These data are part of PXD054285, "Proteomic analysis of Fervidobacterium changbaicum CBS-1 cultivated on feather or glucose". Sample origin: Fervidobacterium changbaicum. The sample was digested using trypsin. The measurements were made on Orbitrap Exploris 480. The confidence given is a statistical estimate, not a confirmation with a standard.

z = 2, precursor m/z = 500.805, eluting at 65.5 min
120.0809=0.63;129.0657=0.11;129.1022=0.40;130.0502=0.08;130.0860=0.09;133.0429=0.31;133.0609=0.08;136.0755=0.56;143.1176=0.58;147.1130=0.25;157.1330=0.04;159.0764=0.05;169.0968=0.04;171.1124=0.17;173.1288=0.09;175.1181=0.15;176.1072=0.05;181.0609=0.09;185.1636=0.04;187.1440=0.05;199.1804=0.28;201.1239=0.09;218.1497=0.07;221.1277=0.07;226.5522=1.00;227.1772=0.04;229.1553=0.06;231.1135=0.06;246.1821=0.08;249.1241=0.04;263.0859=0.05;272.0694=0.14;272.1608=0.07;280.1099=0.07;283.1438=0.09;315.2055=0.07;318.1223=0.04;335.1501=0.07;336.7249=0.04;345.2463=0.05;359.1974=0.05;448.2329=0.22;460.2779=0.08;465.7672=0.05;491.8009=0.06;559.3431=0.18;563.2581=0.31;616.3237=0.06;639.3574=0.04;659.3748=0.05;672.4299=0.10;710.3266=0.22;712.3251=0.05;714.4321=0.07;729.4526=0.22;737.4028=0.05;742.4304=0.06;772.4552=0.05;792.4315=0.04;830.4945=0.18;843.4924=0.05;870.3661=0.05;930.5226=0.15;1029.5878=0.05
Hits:
  GLTGIVDVVK: near certain
PTMs: none
Elemental formula: C45H81N11O14
Bonds covered: 8 of 9
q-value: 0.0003
Termini: one end was not made by the enzyme
Peak identities: 129.1022 (y1-H2O); 130.0860 (y1-NH3); 143.1176 (a2); 147.1130 (y1); 171.1124 (b2); 229.1553 (y2-NH3); 246.1821 (y2); 272.1608 (b3); 345.2463 (y3); 460.2779 (y4); 491.8009 (p-H2O++); 559.3431 (y5); 672.4299 (y6); 729.4526 (y7); 830.4945 (y8)